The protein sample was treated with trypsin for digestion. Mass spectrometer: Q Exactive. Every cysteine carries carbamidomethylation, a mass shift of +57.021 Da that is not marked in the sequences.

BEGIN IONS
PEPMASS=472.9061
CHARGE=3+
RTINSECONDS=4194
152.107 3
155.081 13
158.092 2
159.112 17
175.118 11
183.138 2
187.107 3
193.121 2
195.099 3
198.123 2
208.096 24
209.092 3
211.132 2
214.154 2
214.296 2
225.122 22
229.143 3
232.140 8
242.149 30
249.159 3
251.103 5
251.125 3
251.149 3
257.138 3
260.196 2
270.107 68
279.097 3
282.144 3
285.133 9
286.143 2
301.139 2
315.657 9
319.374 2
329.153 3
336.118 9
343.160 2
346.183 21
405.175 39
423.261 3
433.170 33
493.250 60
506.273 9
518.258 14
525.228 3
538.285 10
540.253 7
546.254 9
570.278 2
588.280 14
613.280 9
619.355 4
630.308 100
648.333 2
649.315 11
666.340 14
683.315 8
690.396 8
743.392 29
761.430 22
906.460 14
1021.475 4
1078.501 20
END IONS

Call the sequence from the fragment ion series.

The precursor m/z of 472.9061 at charge 3+ translates to a neutral mass of 1415.696 Da.

Here is the y series, read from the C-terminus and starting from water plus a proton (19.018):
y1 175.118: +156.100 = R
y2 232.140: +57.022 = G
y3 346.183: +114.043 = N
y4 493.250: +147.067 = F
y5 630.308: +137.058 = H
y6 743.392: +113.084 = L/I
y7 906.460: +163.068 = Y
y8 1021.475: +115.015 = D
y9 1078.501: +57.026 = G
Gap between the last y ion and the whole peptide (MH+): 338.20 = unidentified residues

Sequence with mass gaps: (338.20 Da)GDYLHFNGR. Mass does not tell L from I, so L stands for either.

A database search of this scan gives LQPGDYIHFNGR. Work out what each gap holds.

Gap 338.20 -> LQP (338.195)
Peptide mass: 1415.695 Da (calculated).

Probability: 0.99
Peak annotations: {"155.08": "internal PG", "158.09": "y_1-17", "175.12": "y_1", "214.15": "a_2", "225.12": "b_2-17", "232.14": "y_2", "242.15": "b_2", "251.10": "internal DY-28", "251.15": "internal IH", "257.14": "internal HF-28", "270.11": "internal PGD", "279.10": "internal DY", "285.13": "internal HF", "315.66": "y_5^2", "329.15": "y_3-17", "336.12": "internal GDY", "346.18": "y_3", "433.17": "internal PGDY", "493.25": "y_4", "546.25": "internal PGDYI", "588.28": "y_10^2", "613.28": "y_5-17", "630.31": "y_5", "683.32": "internal PGDYIH", "743.39": "y_6", "906.46": "y_7", "1021.48": "y_8", "1078.50": "y_9"}